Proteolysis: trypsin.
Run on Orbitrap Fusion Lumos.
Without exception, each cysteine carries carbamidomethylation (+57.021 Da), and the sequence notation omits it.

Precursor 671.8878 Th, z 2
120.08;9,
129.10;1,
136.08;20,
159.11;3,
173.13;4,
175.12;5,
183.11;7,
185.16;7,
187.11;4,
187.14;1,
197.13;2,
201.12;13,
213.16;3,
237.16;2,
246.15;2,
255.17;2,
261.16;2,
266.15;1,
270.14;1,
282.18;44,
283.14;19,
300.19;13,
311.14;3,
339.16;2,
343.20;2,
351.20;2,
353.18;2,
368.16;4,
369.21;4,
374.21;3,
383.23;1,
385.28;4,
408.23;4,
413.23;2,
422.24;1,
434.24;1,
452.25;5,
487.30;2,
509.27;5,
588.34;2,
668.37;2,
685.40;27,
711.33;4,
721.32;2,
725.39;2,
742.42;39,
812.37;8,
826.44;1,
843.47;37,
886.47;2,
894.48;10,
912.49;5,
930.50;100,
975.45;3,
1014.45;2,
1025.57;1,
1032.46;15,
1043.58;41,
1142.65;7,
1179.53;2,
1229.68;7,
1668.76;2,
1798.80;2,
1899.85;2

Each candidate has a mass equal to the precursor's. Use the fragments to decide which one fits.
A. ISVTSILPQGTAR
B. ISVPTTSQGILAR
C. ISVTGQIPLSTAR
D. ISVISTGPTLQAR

D, ISVISTGPTLQAR. How many b and y ions match? 8 for A, 7 for B, 8 for C and 16 for D.

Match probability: 99%
Assignments: 175.12 = y1, 246.15 = y2, 374.21 = y3, 487.30 = y4, 588.34 = y5, 685.40 = y6, 343.20 = y6²⁺, 742.42 = y7, 843.47 = y8, 422.24 = y8²⁺, 930.50 = y9, 1043.58 = y10, 1142.65 = y11, 1229.68 = y12, 201.12 = b2, 300.19 = b3, 668.37 = y6-NH3, 725.39 = y7-NH3, 826.44 = y8-NH3, 413.23 = y8-H2O²⁺, 912.49 = y9-H2O, 1025.57 = y10-H2O, 183.11 = b2-H2O, 282.18 = b3-H2O, 173.13 = a2, 159.11 = internal SV-CO, 185.16 = internal VI-CO, 187.11 = internal SV, 213.16 = internal VI, 369.21 = internal GPTL